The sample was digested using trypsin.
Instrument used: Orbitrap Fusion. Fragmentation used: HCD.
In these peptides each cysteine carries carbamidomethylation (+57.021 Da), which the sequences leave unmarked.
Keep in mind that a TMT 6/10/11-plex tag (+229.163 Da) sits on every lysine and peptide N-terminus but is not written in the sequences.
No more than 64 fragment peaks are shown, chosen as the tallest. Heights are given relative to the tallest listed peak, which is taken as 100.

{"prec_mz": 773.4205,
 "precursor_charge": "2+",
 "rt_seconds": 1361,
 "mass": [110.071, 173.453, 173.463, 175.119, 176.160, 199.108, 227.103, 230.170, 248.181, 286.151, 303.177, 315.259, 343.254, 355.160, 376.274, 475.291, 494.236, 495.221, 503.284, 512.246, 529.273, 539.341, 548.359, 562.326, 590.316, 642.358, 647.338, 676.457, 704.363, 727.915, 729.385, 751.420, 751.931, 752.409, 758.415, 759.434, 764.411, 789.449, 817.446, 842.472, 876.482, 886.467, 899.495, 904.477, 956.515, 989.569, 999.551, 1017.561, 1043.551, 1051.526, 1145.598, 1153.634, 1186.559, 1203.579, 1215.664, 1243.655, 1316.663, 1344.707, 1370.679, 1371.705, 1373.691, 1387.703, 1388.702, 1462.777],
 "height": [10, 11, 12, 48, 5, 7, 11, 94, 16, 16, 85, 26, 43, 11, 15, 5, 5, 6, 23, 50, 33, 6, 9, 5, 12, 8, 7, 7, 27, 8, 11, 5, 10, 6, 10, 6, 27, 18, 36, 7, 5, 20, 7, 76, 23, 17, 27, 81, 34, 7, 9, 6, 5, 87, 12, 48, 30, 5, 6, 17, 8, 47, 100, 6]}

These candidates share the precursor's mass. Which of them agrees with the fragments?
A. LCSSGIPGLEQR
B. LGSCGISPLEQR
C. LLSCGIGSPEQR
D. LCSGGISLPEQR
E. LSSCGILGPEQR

Final answer: D, LCSGGISLPEQR. Matching the b and y ions to the spectrum gives 10 for A, 14 for B, 8 for C, 20 for D and 8 for E.

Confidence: very high
Labelled peaks: 175.119: y1 +R, 303.177: y2 +Q, 529.273: y4 +PE, 642.358: y5 +L, 729.385: y6 +S, 842.472: y7 +I, 899.495: y8 +G, 956.515: y9 +G, 1043.551: y10 +S, 1203.579: y11 +C, 343.254: b1 +L, 503.284: b2 +C, 590.316: b3 +S, 647.338: b4 +G, 704.363: b5 +G, 817.446: b6 +I, 904.477: b7 +S, 1017.561: b8 +L, 1243.655: b10 +PE, 1371.705: b11 +Q, 286.151: y2-NH3, 512.246: y4-NH3, 1186.559: y11-NH3, 886.467: b7-H2O, 999.551: b8-H2O, 315.259: a1, 475.291: a2, 562.326: a3, 789.449: a6, 876.482: a7, 989.569: a8, 1215.664: a10, 764.411: parent-H2O 2+, 199.108: internal PE-CO, 227.103: internal PE, 355.160: internal PEQ, 230.170: intact tag